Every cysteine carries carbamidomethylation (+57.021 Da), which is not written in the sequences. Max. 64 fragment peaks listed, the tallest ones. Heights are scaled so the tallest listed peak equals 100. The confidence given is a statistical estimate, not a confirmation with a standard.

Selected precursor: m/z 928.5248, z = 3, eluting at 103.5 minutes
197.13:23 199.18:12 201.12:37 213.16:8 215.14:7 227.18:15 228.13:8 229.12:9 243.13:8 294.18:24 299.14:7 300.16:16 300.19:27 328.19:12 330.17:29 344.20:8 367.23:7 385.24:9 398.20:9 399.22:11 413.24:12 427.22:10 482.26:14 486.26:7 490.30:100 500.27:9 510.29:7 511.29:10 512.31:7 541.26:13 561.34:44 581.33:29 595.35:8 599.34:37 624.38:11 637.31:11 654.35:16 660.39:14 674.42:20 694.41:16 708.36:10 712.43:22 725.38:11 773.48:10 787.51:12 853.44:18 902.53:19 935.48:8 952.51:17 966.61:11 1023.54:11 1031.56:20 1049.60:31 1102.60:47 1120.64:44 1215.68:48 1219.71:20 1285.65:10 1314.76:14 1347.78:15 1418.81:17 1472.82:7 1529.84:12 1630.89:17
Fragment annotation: 294.18 is y2 +FK, 197.13 is y3²⁺ +V, 490.30 is y4 +P, 561.34 is y5 +A, 674.42 is y6 +L, 787.51 is y7 +I, 902.53 is y8 +D, 1049.60 is y9 +F, 1120.64 is y10 +A, 1219.71 is y11 +V, 1347.78 is y12 +Q, 1418.81 is y13 +A, 201.12 is b2 +TV, 300.19 is b3 +V, 599.34 is b6 +LDA, 712.43 is b7 +I, 510.29 is b5-H2O, 581.33 is b6-H2O, 694.41 is b7-H2O, 199.18 is internal IL-CO, 213.16 is internal VL, 227.18 is internal IL, 228.13 is internal NL, 229.12 is internal LD, 300.16 is internal LDA, 328.19 is internal VLD, 330.17 is internal TVE, 344.20 is internal PVF, 399.22 is internal VLDA, 413.24 is internal LDAI, 427.22 is internal PTVE, 541.26 is internal PTVEN, 654.35 is internal PTVENL
Possible sequences:
* TVVLDAIPTVENLAQVAFDILAPVFK, near certain, 99%
Molecular formula: C131H211N29O37
Monoisotopic mass: 2782.5521 Da
Intensity explained: 64%
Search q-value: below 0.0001
Taxon: Cupriavidus necator
Observed mass: 2782.553 Da
Residues whose order the peaks leave open: T1-V2, L4-A6, P8-L13, F25-K26

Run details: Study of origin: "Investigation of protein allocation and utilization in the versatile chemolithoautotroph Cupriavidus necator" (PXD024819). The sample was prepared from Cupriavidus necator H16. Sample details: strain: H16 (DSM 428); genome: GCA_000009285.2; material: whole cells; setting: chemostat steady state; medium: minimal medium, ammonium limitation (fructose carbon source); dilution rate: 0.20 per hour. Protease used: trypsin. Instrument and fragmentation method: Q Exactive HF, HCD.